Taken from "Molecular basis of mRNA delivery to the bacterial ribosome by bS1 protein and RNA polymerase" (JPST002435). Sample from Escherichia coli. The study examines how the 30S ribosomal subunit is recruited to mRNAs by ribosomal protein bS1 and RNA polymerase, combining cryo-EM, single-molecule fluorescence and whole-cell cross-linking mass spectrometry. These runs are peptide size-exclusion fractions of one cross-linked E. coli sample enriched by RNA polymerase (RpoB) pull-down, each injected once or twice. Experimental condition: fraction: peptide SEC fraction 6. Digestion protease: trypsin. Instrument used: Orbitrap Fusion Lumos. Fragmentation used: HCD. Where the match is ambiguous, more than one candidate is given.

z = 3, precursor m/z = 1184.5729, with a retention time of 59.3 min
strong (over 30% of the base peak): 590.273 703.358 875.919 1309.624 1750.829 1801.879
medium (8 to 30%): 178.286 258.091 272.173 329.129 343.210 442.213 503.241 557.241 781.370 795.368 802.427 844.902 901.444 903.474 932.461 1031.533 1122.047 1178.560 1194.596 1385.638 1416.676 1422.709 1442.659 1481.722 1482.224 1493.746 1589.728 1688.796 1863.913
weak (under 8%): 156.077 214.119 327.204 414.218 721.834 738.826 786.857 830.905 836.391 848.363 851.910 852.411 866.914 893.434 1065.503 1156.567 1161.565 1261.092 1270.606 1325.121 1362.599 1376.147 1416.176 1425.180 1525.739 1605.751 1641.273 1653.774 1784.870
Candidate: VNLIGE(+14.02)HTDYNDGFVLPC(+57.02)AIDYQTVISC(+57.02)APR
Estimated probability: 60%
Other contenders: VNLIGEHTD(+14.02)YNDGFVLPC(+57.02)AIDYQTVISC(+57.02)APR, probability 25%
From protein: Galactokinase (galK, P0A6T4)
Position in protein: 29-59
Taxon: Escherichia coli
Neutral mass: 3550.697 Da
Annotated peaks for the leading candidate:
- 214.119: b2
- 258.091: internal PC(+57.02)
- 272.173: y2
- 327.204: b3
- 329.129: internal PC(+57.02)A
- 343.210: y3
- 442.213: internal LPC(+57.02)A
- 503.241: y4
- 557.241: internal PC(+57.02)AID
- 590.273: y5
- 703.358: y6
- 721.834: b13++
- 786.857: b14-NH3++
- 795.368: b14++
- 802.427: y7
- 836.391: b15-NH3++
- 844.902: b15++
- 866.914: y15-H2O++
- 875.919: y15++
- 901.444: b16++
- 903.474: y8
- 932.461: y16++
- 1031.533: y9
- 1065.503: b19++
- 1122.047: b20++
- 1156.567: b10
- 1178.560: parent-H2O+++
- 1194.596: y10
- 1261.092: b22++
- 1270.606: b11
- 1309.624: y11
- 1325.121: b23++
- 1385.638: b12
- 1416.176: b25-H2O++
- 1416.676: b25-NH3++
- 1422.709: y12
- 1425.180: b25++
- 1442.659: b13
- 1481.722: b26++
- 1482.224: b26++ iso1
- 1493.746: y13
- 1589.728: b14
- 1653.774: y14
- 1688.796: b15
- 1750.829: y15
- 1784.870: b16-NH3
- 1801.879: b16
- 1863.913: y16